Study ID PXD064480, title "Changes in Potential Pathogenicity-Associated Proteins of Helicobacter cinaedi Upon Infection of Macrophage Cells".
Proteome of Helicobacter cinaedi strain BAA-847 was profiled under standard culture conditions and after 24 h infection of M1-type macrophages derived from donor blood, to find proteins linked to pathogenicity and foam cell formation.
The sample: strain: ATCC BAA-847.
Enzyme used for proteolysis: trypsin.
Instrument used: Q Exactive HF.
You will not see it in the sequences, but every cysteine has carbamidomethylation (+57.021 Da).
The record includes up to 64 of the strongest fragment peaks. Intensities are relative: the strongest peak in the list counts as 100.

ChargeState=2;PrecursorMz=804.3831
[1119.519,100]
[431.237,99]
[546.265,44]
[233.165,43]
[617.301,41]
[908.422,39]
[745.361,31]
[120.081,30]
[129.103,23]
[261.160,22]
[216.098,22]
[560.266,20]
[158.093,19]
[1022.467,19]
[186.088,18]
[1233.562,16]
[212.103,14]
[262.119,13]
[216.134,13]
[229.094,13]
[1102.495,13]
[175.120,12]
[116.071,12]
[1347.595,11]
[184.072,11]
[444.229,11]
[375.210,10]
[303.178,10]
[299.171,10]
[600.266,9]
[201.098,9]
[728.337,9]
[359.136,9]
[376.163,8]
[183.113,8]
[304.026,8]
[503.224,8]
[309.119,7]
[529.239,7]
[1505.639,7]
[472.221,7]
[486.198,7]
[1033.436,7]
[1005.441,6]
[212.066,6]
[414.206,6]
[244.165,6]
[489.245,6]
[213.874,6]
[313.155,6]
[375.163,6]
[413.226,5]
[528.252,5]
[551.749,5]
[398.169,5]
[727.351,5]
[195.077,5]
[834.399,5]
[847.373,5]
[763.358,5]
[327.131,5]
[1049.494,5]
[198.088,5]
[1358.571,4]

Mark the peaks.
175.120	y1+ +R
303.178	y2+ +Q
431.237	y3+ +Q
546.265	y4+ +N[Deamidated]
617.301	y5+ +A
745.361	y6+ +Q
908.422	y7+ +Y
1022.467	y8+ +N
1119.519	y9+ +P
560.266	y9++
1233.562	y10+ +N
1347.595	y11+ +N
261.160	b2+ +LF
489.245	b4+ +NN
158.093	y1-NH3+
413.226	y3-H2O+
414.206	y3-NH3+
528.252	y4-H2O+
529.239	y4-NH3+
728.337	y6-NH3+
1005.441	y8-NH3+
503.224	y8-NH3++
1102.495	y9-NH3+
551.749	y9-NH3++
472.221	b4-NH3+
233.165	a2+
201.098	internal NN-CO
212.103	internal NP
229.094	internal NN
262.119	internal FN
376.163	internal FNN
120.081	F immonium

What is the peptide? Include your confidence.
LFNNPNYQAN[Deamidated]QQR
Confidence: 0.99